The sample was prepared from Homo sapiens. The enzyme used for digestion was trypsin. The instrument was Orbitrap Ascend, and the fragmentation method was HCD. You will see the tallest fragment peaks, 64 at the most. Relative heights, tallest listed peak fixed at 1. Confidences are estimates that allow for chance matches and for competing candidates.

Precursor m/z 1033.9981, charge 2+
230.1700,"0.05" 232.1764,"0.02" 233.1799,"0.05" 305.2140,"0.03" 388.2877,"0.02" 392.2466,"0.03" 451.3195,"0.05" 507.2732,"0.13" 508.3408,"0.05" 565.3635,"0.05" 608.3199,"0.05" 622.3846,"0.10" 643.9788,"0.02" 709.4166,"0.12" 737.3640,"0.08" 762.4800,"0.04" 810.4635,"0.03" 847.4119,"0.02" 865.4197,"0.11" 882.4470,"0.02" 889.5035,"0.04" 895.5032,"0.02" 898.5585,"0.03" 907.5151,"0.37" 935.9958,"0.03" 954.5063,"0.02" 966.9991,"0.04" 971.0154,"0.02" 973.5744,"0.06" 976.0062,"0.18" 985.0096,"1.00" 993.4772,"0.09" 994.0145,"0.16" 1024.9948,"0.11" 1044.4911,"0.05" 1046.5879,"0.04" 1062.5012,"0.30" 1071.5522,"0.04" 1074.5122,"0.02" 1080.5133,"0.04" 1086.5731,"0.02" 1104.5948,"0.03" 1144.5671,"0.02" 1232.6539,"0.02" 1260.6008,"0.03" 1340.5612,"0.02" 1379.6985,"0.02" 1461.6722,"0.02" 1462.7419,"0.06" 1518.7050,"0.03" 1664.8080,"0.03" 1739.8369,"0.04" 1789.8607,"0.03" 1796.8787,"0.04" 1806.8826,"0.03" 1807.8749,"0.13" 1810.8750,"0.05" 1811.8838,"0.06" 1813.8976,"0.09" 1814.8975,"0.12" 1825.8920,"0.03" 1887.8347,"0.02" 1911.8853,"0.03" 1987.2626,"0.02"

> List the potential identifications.
- [+304.2071]-SDTEQQS[+79.9663]PTSGGGK[+304.2071] | 99%

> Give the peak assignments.
985.0096 prec-H3PO4^2; 907.5151 y7; 1062.5012 b7-H3PO4; 507.2732 b2; 709.4166 y5; 865.4197 b5; 1024.9948 prec-H2O^2; 622.3846 y4; 993.4772 b6; 737.3640 b4; 1462.7419 y12-H3PO4; 451.3195 y1; 508.3408 y2; 608.3199 b3; 565.3635 y3; 889.5035 y7-H2O; 305.2140 cleaved tag; 1104.5948 y9-H3PO4; 810.4635 y6; 1260.6008 b9-H3PO4; 392.2466 b1; 1518.7050 b13-H3PO4; 1232.6539 y10-H3PO4; 1340.5612 b9-H2O; 1074.5122 y8; 847.4119 b5-H2O; 1461.6722 b12-H3PO4